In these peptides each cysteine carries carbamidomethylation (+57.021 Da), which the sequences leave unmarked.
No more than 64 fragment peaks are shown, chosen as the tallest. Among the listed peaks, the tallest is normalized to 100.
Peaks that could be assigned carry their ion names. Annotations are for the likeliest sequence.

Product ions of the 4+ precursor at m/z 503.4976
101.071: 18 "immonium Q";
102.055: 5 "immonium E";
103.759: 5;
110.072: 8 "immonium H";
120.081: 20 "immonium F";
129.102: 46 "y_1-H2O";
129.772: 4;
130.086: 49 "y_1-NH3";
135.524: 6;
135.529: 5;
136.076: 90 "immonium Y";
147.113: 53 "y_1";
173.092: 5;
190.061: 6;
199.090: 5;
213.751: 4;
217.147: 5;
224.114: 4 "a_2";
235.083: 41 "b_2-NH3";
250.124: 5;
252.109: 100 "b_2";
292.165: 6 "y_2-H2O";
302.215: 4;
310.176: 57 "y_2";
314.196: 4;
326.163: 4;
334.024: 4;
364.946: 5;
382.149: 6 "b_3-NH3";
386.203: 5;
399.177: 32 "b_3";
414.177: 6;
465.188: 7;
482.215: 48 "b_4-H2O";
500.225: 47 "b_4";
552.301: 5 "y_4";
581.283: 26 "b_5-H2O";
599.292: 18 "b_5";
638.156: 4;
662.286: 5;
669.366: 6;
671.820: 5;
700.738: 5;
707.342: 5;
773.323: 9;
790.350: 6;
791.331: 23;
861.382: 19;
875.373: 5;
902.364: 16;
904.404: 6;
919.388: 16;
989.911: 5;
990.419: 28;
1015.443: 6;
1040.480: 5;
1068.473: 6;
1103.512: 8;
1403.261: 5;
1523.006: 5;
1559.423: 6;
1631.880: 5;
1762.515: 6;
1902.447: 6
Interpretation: NHFTVAQNERFDEIYK [good]
Modified residues: none
Calculated mass: 2009.9595 Da
Precursor mass error: +0.9 ppm
Bonds covered: 7 of 15
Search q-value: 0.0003
Source protein: Sulfotransferase 1C2 (Sult1c2, Q9D939)
Location: 267-282
Organism: Mus musculus
Measured neutral mass: 2009.961 Da

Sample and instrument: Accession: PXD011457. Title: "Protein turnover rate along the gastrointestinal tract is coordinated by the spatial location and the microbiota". Species sampled: Mus musculus. Experimental condition: fraction: SAX fraction pH 3. The enzyme used for digestion was trypsin. The fragmentation method was HCD.